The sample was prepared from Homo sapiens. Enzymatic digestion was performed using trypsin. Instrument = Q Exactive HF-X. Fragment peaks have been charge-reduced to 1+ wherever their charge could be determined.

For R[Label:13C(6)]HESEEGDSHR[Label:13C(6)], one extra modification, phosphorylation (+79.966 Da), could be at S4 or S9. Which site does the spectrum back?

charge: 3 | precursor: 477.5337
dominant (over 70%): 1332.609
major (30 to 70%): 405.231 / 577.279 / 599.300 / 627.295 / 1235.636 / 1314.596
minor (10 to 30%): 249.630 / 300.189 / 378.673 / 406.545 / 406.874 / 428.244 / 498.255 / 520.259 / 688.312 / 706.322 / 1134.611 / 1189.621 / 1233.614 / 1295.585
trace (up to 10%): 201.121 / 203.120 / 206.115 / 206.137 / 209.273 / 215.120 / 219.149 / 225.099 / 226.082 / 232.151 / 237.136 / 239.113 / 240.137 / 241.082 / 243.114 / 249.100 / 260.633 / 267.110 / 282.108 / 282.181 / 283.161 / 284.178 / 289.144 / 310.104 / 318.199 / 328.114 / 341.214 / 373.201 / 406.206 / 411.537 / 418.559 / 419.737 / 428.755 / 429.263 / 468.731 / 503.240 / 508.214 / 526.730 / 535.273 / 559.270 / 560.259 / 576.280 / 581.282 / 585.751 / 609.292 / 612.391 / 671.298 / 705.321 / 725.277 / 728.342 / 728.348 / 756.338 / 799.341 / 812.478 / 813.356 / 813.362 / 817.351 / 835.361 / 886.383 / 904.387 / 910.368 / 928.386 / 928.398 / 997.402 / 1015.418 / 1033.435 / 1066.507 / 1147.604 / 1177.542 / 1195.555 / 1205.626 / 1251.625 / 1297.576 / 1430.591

The residue carrying it is S4: R[Label:13C(6)]HES[Phospho]EEGDSHR[Label:13C(6)]. The signal assigned to y3 at 405.231, y5 at 577.279 and y6 at 706.322 is compatible with S4 and not with S9.

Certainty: very strong, 99%
Identified fragments: 203.120 [y3++] | 206.115 [b3-H2O++] | 215.120 [b3++] | 225.099 [int. SH] | 239.113 [int. HE-CO] | 249.100 [int. HE-H2O] | 249.630 [b4-H3PO4++] | 260.633 [y4++] | 267.110 [int. HE] | 282.181 [b2-H2O] | 283.161 [b2-NH3] | 289.144 [y5++] | 300.189 [b2] | 318.199 [y2] | 378.673 [b6-H3PO4++] | 405.231 [y3] | 498.255 [b4-H3PO4] | 508.214 [b9-H3PO4++] | 520.259 [y4] | 559.270 [y5-H2O] | 560.259 [y5-NH3] | 577.279 [y5] | 585.751 [y10-H3PO4++] | 627.295 [b5-H3PO4] | 688.312 [y6-H2O] | 706.322 [y6] | 725.277 [b5] | 756.338 [b6-H3PO4] | 813.356 [b7-H3PO4] | 817.351 [y7-H2O] | 835.361 [y7] | 904.387 [y8-H3PO4] | 928.386 [b8-H3PO4] | 1015.418 [b9-H3PO4] | 1033.435 [y9-H3PO4] | 1430.591 [precursor]